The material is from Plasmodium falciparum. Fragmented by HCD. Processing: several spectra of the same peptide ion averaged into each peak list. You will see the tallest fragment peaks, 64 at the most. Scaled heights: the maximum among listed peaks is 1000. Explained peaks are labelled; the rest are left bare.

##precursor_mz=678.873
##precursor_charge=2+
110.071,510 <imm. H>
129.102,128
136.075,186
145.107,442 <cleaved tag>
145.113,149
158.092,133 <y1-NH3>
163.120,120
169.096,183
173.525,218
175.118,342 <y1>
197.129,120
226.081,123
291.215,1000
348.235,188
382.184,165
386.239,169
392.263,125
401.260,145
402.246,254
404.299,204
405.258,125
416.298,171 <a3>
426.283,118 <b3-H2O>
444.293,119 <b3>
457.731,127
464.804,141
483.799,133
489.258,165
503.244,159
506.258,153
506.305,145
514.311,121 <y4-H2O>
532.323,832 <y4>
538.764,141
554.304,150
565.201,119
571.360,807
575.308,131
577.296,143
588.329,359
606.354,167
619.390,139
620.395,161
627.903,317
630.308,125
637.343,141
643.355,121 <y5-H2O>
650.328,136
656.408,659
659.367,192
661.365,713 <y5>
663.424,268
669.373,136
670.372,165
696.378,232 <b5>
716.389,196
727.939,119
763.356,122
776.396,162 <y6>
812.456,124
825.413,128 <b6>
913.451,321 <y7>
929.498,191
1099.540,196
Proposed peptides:
1) (itraq4)-LSVHDEPFLR (0.99)
PTMs: an iTRAQ 4-plex tag on the N-terminus
Chemical formula: C59[13C]3H97N16[15N]O17
Bond coverage: 5 of 9